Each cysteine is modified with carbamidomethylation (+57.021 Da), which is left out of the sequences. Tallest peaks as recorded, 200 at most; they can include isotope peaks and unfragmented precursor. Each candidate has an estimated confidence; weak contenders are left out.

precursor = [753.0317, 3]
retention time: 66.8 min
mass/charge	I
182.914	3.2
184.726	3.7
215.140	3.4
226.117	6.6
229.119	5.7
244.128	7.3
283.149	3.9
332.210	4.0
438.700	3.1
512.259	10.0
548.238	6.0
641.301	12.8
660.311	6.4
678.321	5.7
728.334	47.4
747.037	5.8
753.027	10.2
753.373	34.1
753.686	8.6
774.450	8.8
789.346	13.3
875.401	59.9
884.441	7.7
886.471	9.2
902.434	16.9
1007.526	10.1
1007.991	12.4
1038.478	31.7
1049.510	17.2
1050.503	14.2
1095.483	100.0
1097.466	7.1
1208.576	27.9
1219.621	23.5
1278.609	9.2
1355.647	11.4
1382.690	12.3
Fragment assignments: b2-H2O at 226.117; int EV at 229.119; b2 at 244.128; y4 at 512.259; y9++ at 548.238; y5 at 641.301; b6 at 660.311; y11++ at 678.321; y6 at 728.334; precursor-H2O+++ at 747.037; precursor+++ at 753.027; y7 at 875.401; b8-H2O at 884.441; b8 at 902.434; y8 at 1038.478; b9 at 1049.510; y9 at 1095.483; y10 at 1208.576; b11 at 1219.621; y11 at 1355.647; b12 at 1382.690
Rank 1: DKTSEVELFLGYFSEEAHR
How sure: very strong
Modifications: none
Cleavages seen: 10 of 18

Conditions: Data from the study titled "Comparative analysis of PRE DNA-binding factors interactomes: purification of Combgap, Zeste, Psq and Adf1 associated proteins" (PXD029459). The origin of the sample is Drosophila melanogaster. Affinity purification coupled to mass spectrometry was used to identify proteins associated with four Polycomb Response Element DNA-binding factors (Combgap, Psq, Zeste and Adf1) in Drosophila. Nuclear extracts from S2 cells were immunoprecipitated with polyclonal antibodies against each factor or with non-immune rabbit IgG as a control, each in triplicate. The sample: strain: S2 cells; material: nuclear extract; extract: immunoprecipitation eluate. Proteolytic enzyme: trypsin. Recorded on Orbitrap Fusion Lumos.